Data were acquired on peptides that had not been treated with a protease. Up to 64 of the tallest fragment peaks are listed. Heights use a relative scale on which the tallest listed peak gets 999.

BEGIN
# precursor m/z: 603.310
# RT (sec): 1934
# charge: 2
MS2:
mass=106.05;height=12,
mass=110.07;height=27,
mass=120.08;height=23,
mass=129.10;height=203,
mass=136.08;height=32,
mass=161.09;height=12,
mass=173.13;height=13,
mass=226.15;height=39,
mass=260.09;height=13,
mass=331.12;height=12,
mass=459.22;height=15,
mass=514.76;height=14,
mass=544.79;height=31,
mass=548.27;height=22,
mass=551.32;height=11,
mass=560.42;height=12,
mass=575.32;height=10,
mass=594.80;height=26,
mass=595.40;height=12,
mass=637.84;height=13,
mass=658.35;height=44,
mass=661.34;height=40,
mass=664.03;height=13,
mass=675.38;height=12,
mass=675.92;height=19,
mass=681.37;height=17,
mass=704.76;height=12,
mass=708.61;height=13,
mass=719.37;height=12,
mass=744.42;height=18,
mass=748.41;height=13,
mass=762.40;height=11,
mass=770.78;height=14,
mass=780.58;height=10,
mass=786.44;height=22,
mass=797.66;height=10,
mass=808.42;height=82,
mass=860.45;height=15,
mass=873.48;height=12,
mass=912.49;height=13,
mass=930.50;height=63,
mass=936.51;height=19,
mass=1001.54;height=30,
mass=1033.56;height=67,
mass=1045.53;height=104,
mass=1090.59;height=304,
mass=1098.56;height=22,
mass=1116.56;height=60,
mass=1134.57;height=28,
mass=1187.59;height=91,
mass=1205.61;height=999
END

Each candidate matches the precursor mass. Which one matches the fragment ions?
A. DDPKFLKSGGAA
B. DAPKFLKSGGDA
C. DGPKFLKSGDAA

Chosen: C (DGPKFLKSGDAA).

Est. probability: 99%
Peak identities: 1205.61: p, 1090.59: y11, 1045.53: b10, 808.42: y8, 1033.56: y10, 930.50: b9, 1116.56: b11, 658.35: b6, 661.34: y7, 594.80: p-17^2+, 120.08: F immonium, 548.27: y6, 1098.56: b11-18, 786.44: b7, 936.51: y9, 260.09: internal SGD, 912.49: b9-18, 873.48: b8, 161.09: y2, 331.12: internal SGDA